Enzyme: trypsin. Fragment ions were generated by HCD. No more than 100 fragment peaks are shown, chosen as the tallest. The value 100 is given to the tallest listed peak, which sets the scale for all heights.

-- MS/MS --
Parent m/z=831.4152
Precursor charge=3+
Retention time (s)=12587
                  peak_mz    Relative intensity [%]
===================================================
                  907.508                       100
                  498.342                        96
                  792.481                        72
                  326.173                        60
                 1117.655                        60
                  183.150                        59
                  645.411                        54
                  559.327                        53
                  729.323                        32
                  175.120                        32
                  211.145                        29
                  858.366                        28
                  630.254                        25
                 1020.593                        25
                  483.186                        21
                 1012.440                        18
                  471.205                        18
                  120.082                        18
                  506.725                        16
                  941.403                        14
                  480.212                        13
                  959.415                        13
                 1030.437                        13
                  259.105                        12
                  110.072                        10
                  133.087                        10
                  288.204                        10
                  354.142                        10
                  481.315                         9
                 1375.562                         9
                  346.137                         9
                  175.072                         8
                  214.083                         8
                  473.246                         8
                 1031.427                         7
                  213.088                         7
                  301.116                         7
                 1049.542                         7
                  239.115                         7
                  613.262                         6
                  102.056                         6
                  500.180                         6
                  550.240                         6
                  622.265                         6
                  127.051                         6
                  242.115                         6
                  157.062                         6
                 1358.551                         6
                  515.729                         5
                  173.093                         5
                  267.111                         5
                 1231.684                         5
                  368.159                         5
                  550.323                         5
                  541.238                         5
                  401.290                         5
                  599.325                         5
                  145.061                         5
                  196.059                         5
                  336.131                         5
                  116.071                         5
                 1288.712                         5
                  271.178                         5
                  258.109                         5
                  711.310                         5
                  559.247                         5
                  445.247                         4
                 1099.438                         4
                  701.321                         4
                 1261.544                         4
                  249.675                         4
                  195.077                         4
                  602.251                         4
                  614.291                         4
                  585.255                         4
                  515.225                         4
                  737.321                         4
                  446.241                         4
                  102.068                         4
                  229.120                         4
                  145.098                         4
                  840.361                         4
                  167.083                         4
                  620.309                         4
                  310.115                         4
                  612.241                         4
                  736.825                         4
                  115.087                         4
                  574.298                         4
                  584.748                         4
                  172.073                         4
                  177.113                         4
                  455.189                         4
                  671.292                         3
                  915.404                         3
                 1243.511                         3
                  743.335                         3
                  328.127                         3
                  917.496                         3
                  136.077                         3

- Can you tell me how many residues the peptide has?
  It has 22 residues.

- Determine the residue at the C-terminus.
  R, arginine.

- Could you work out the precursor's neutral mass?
  The neutral mass is 2491.224 Da, from (m/z − 1.00728) × 3.

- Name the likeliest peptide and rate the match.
  N(+0.98)THEFVETASSGNPLDFFPILR - 0.99

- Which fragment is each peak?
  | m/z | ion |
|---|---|
| 102.056 | immonium E |
| 110.072 | immonium H |
| 120.082 | immonium F |
| 127.051 | int SG-H2O |
| 145.061 | int SG |
| 145.098 | int TA-CO |
| 157.062 | int SS-H2O |
| 172.073 | int GN |
| 173.093 | int TA |
| 175.072 | int SS |
| 175.120 | y1+ |
| 183.150 | int PL-CO |
| 211.145 | int PL |
| 229.120 | int VE |
| 239.115 | int TH |
| 249.675 | y4++ |
| 259.105 | int SGN |
| 267.111 | int HE |
| 271.178 | y2-NH3+ |
| 288.204 | y2+ |
| 326.173 | int PLD |
| 336.131 | b3-H2O+ |
| 346.137 | int SSGN |
| 354.142 | b3+ |
| 368.159 | int THE |
| 401.290 | y3+ |
| 455.189 | a4+ |
| 471.205 | b8-H2O++ |
| 480.212 | b8++ |
| 481.315 | y4-NH3+ |
| 483.186 | b4+ |
| 498.342 | y4+ |
| 506.725 | b9-H2O++ |
| 515.225 | int THEF |
| 515.729 | b9++ |
| 550.240 | b10-H2O++ |
| 550.323 | y9-H2O++ |
| 559.247 | b10++ |
| 559.327 | y9++ |
| 612.241 | b5-H2O+ |
| 620.309 | int PLDFF |
| 622.265 | b12-H2O++ |
| 630.254 | b5+ |
| 645.411 | y5+ |
| 711.310 | b6-H2O+ |
| 729.323 | b6+ |
| 736.825 | b14++ |
| 737.321 | b14++ isotope |
| 792.481 | y6+ |
| 840.361 | b7-H2O+ |
| 858.366 | b7+ |
| 907.508 | y7+ |
| 915.404 | b17-H2O++ |
| 941.403 | b8-H2O+ |
| 959.415 | b8+ |
| 1012.440 | b9-H2O+ |
| 1020.593 | y8+ |
| 1117.655 | y9+ |
| 1231.684 | y10+ |
| 1261.544 | b12+ |
| 1288.712 | y11+ |
| 1358.551 | b13-NH3+ |

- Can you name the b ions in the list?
  b3, b4, b5, b6, b7, b8, b9, b10, b12 and b14.